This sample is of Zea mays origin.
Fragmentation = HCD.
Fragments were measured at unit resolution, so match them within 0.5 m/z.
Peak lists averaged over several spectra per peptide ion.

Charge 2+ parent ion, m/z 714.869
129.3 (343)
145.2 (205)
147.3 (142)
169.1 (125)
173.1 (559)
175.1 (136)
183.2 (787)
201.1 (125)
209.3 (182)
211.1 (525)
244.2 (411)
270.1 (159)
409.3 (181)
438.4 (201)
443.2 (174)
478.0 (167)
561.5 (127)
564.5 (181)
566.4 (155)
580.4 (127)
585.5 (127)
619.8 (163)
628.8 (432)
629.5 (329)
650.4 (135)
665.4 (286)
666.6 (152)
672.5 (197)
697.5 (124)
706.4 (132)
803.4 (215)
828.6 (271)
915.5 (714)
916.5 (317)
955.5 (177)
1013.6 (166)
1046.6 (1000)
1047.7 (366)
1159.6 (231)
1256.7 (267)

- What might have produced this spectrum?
  TAPLMSYVQGHPK (firm)

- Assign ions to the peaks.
  147.3 -> y1 | 244.2 -> y2 | 438.4 -> y4 | 566.4 -> y5 | 665.4 -> y6 | 828.6 -> y7 | 915.5 -> y8 | 1046.6 -> y9 | 1159.6 -> y10 | 580.4 -> y10++ | 1256.7 -> y11 | 628.8 -> y11++ | 173.1 -> b2 | 270.1 -> b3 | 129.3 -> y1-H2O | 145.2 -> a2 | 916.5 -> y8 M+1 | 1047.7 -> y9 M+1

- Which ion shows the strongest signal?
  m/z 1046.6, ion y9, the last 9 residues (MSYVQGHPK), charge 1+.

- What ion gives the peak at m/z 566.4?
  The peak at m/z 566.4 is assigned to y5, which represents the last 5 residues (QGHPK), charge 1+.

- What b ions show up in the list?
  b2 and b3.

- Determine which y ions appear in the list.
  y1, y2, y4, y5, y6, y7, y8, y9, y10 and y11.